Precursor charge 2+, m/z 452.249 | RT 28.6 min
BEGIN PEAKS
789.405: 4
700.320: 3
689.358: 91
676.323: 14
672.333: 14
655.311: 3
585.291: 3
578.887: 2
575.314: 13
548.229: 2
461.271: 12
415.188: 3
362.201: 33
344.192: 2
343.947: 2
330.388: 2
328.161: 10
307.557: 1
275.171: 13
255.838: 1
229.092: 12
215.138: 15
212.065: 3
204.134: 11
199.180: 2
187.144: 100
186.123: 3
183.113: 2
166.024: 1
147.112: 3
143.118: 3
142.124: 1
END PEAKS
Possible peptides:
1. TLNNVSAGK, 99%
PTMs: none | Calculated monoisotopic mass: 902.4821 Da | Share of listed intensity explained: 87% | Cleavages seen: 7 of 8 | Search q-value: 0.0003
Peak labels:
m/z 187.144: a2
m/z 689.358: y7
m/z 362.201: y4
m/z 215.138: b2
m/z 672.333: y7-NH3
m/z 275.171: y3
m/z 575.314: y6
m/z 229.092: internal NN
m/z 461.271: y5
m/z 204.134: y2
m/z 328.161: internal NNV
m/z 147.112: y1
m/z 186.123: y2-H2O
m/z 344.192: y4-H2O

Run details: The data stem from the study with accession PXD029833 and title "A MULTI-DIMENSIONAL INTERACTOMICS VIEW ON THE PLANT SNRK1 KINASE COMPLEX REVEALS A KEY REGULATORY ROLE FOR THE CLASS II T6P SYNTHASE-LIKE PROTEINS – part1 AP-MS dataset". Organism of origin: Arabidopsis thaliana. Protease used: trypsin.